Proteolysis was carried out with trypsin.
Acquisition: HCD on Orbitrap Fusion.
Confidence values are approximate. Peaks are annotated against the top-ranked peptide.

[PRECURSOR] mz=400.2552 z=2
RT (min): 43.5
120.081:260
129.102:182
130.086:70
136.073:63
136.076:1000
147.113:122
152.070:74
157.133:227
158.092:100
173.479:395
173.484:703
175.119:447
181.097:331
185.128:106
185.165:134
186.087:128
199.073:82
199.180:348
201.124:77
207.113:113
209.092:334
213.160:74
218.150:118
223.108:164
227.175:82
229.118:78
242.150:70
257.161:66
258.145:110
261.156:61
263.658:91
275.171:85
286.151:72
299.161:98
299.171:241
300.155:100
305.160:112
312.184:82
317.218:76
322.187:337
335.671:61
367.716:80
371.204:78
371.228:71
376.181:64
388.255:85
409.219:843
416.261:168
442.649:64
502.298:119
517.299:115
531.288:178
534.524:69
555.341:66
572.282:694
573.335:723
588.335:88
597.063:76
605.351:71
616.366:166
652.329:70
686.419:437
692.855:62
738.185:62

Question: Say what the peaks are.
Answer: 573.335 is y5, 686.419 is y6, 199.180 is a2, 129.102 is y1-H2O, 147.113 is y1, 502.298 is y4, 258.145 is y2-NH3, 275.171 is y2, 388.255 is y3, 227.175 is b2, 371.228 is y3-NH3, 130.086 is y1-NH3, 257.161 is y2-H2O

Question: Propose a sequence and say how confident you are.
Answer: ILANLQK (very strong, 99%)